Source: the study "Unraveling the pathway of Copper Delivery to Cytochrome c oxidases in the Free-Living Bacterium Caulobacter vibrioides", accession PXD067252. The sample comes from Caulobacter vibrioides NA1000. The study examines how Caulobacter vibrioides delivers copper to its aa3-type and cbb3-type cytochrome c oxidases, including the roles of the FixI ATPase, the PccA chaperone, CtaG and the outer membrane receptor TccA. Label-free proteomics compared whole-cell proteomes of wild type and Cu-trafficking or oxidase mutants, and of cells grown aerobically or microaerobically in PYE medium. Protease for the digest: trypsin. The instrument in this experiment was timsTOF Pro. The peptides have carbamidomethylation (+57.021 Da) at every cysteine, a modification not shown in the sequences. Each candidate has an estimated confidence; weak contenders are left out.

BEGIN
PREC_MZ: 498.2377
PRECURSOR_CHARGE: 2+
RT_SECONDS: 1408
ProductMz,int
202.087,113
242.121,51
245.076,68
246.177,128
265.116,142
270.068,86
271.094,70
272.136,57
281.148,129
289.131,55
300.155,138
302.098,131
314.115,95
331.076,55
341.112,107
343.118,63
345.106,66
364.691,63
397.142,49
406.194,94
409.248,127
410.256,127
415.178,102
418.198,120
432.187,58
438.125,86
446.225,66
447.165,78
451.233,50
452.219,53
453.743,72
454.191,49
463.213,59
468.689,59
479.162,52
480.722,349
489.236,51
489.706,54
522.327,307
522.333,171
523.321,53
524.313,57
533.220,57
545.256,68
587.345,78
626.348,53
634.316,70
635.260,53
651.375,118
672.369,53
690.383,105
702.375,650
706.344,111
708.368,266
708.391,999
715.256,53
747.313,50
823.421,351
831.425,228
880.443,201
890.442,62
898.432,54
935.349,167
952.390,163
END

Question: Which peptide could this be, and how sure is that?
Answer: DGDGELYVK
Estimated probability: 0.99

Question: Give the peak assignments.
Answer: y2 at 246.177, y3 at 409.248, y4 at 522.327, y5 at 651.375, y6 at 708.391, y7 at 823.421, y8 at 880.443, b4 at 345.106, y6-H2O at 690.383, b3-H2O at 270.068, parent-H2O^2 at 489.236, internal GEL at 300.155, internal DGE at 302.098

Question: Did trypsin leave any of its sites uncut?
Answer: Zero missed sites.

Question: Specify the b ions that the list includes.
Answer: b4.